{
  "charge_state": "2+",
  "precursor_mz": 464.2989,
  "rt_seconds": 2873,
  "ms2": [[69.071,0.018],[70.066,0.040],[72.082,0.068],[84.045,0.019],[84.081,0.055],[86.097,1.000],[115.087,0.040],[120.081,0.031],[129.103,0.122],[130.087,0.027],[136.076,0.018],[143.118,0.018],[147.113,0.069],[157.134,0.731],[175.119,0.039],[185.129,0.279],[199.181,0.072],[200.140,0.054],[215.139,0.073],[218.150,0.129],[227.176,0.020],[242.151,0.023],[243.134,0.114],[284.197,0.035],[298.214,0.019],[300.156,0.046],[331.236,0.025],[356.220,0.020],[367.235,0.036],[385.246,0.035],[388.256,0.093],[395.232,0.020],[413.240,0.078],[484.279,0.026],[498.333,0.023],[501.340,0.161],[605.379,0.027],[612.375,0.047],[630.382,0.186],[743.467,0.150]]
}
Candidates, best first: {"ALIELGIAK": "99%"}
Modifications: none; Formula: C43H78N10O12; Matched intensity: 89%; Cleavages seen: 7 of 8; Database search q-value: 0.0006; Precursor neutral mass: 926.583 Da; Residues whose order the peaks leave open: A1-L2
Matched peaks:
ion	m/z
immonium E-H2O	84.045
immonium K-NH3	84.081
immonium L/I	86.097
y1-H2O	129.103
y1-NH3	130.087
y1	147.113
a2	157.134
b2	185.129
int LI-CO	199.181
y2-H2O	200.140
int IE-CO	215.139
y2	218.150
int LI	227.176
int GIA	242.151
int IE	243.134
int LGI	284.197
b3	298.214
int ELG	300.156
y3	331.236
int LIE	356.220
y4	388.256
int IELG	413.240
y5	501.340
y6-H2O	612.375
y6	630.382
y7	743.467

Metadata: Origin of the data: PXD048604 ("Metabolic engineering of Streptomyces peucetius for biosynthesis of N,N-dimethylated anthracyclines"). Material from Streptomyces peucetius subsp. caesius was analysed. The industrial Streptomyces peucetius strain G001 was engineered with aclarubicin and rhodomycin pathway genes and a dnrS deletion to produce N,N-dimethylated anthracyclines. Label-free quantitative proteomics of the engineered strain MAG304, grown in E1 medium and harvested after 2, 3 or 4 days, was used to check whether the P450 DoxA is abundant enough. Digestion: trypsin. The peptide ions were fragmented by HCD; the mass spectrometer was Q Exactive HF.